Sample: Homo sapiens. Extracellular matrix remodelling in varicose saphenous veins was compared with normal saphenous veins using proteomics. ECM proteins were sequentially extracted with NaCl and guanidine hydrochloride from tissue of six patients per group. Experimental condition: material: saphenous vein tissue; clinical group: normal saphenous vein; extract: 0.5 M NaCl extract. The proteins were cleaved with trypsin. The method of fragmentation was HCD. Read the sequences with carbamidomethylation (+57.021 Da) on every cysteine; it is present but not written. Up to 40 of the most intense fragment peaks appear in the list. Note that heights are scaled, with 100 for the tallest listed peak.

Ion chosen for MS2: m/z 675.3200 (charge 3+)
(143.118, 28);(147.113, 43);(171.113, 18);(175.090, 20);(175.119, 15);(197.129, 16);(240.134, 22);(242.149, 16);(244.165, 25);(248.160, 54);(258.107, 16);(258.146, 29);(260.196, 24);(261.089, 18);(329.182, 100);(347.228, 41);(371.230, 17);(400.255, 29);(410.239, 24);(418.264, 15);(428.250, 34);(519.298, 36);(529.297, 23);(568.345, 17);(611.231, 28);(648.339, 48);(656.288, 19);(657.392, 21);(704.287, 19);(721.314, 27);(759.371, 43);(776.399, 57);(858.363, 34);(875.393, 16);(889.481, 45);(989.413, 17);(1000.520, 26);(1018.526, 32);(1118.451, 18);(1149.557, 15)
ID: [Carbamyl]-AMKDEEKMELQEMQLK
Match confidence: low
Could also be: [Carbamyl]-AMKDEEKMEIQEMQLK [low]
The sequence fits with Ile and with Leu.
Observed mass: 2022.938 Da
Labelled peaks for the first candidate: 776.399: y6 | 648.339: y5 | 889.481: y7 | 759.371: y6-NH3 | 147.113: y1 | 519.298: y4 | 858.363: b7-NH3 | 1018.526: y8 | 258.146: int(EK) | 1000.520: y8-H2O | 260.196: y2 | 240.134: int(EK-H2O) | 261.089: int(ME) | 1118.451: b9-NH3 | 371.230: y3-NH3 | 989.413: b8-NH3 | 242.149: int(LQ) | 258.107: int(QE) | 875.393: b7 | 1149.557: y9